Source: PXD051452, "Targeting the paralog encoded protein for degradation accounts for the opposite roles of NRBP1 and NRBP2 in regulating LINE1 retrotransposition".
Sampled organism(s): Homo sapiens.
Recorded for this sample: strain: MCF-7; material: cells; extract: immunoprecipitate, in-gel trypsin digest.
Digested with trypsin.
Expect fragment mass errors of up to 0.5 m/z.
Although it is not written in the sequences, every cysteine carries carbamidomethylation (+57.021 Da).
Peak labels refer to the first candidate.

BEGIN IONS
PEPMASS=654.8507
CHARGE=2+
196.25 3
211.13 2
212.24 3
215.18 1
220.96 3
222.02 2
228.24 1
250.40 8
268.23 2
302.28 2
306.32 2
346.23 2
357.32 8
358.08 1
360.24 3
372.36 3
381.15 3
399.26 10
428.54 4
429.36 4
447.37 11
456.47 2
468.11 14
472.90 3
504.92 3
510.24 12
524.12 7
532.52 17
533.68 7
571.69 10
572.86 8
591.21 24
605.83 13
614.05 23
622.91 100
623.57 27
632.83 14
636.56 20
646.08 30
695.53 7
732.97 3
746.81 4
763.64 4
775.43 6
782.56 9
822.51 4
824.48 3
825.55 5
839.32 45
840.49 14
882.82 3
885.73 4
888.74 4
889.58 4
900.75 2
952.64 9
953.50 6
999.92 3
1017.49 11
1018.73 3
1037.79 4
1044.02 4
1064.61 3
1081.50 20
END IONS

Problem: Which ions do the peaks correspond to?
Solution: [(360.24, "y3 +GRK"), (447.37, "y4 +S"), (695.53, "y6 +TM(+15.99)"), (782.56, "y7 +S"), (839.32, "y8 +G"), (952.64, "y9 +I"), (1081.50, "y10 +E"), (228.24, "b2 +VK"), (357.32, "b3 +E"), (822.51, "y8-NH3"), (468.11, "y9-H2O(2+)"), (1064.61, "y10-NH3"), (532.52, "y10-H2O(2+)"), (510.24, "b5-NH3"), (646.08, "p-H2O(2+)"), (840.49, "y8 M+1"), (953.50, "y9 M+1")]

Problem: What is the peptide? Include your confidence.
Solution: VKEIGSTM(+15.99)SGRK
How sure: high

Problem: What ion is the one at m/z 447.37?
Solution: m/z 447.37: y4, the last 4 residues (SGRK), charge 1+.

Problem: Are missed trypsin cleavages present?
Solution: n = 2; after K2 and R11.